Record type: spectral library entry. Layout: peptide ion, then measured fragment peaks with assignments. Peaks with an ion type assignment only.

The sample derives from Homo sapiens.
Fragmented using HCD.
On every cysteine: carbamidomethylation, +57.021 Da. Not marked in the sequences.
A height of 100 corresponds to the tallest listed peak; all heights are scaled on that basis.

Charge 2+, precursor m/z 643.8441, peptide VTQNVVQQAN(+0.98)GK
129.103 9 y1-H2O
173.130 20 a2
183.114 13 b2-H2O
186.125 8 y2-H2O
201.124 16 b2
204.135 37 y2
214.119 8 internal NV
228.135 5 internal VQ
230.115 21 internal TQ
243.110 17 internal QN
257.127 5 internal QQ
301.152 6 y3-H2O
311.173 17 b3-H2O
313.188 7 internal NVV
319.163 52 y3
342.179 10 internal QNV
344.158 16 internal TQN
390.201 27 y4
415.232 7 a4
425.219 6 b4-H2O
426.204 11 b4-NH3
443.231 25 b4
501.234 11 y5-NH3
514.302 7 a5
518.261 26 y5
524.284 6 b5-H2O
525.273 12 b5-NH3
542.303 18 b5
629.293 25 y6-NH3
646.319 42 y6
728.369 6 y7-NH3
745.387 100 y7
844.455 22 y8
941.479 9 y9-NH3
958.502 51 y9
1069.538 12 y10-NH3
1086.564 17 y10
Certainty: 99%

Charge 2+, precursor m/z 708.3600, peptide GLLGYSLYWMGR
136.076 51 imm(Y)
143.118 62 a2
159.092 5 imm(W)
171.113 34 b2
175.119 18 y1
183.113 5 internal SL-H2O
193.098 5 internal GY-CO
201.123 6 internal SL
215.113 4 y2-NH3
221.092 5 internal GY
232.141 28 y2
266.185 5 b3-H2O
284.197 12 b3
313.223 5 a4
341.221 9 b4
363.176 27 y3
532.235 5 y4-NH3
549.262 63 y4
712.325 83 y5
825.407 36 y6
912.438 100 y7
1075.510 25 y8
1132.524 63 y9
1245.597 13 y10
Certainty: 99%

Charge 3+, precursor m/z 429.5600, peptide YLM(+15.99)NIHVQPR
110.072 9 imm(H)
136.077 100 imm(Y)
175.120 7 y1
249.161 31 a2
262.087 6 internal M(+15.99)N
272.174 13 y2
277.157 4 b2
318.685 11 y5^2
375.172 7 internal LM(+15.99)N
375.225 4 y6^2
400.233 11 y3
432.251 6 y7^2
473.768 16 y8-CH4SO^2
499.302 22 y4
505.767 27 y8^2
530.311 10 y9-CH4SO^2
562.310 16 y9^2
636.362 34 y5
749.448 5 y6
863.491 8 y7
Certainty: 90%

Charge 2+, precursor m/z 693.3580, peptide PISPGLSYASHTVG
110.072 9 imm(H)
155.081 4 internal PG
157.097 4 y2-H2O
173.128 5 internal IS-CO
183.149 100 a2
185.092 4 internal SP
201.123 15 internal IS
211.144 52 b2
225.098 5 internal SH
239.114 4 internal HT
242.113 8 internal SPG
268.166 7 internal PGL
280.166 5 b3-H2O
298.176 64 b3
355.197 8 internal ISPG
395.202 6 y4-H2O
413.215 6 y4
482.235 4 y5-H2O
500.245 8 y5
535.767 6 y11-H2O^2
544.773 10 y11^2
555.780 4 b11^2
571.284 8 y6
579.282 6 y12-H2O^2
588.290 11 y12^2
597.301 8 b12-H2O^2
606.310 5 b12^2
716.337 4 y7-H2O
734.345 6 y7
803.367 6 y8-H2O
821.378 15 y8
934.469 4 y9
955.483 3 b10-H2O
991.484 12 y10
1070.526 14 y11-H2O
1088.537 51 y11
1157.558 11 y12-H2O
1175.568 33 y12
1288.652 4 y13
Certainty: 99%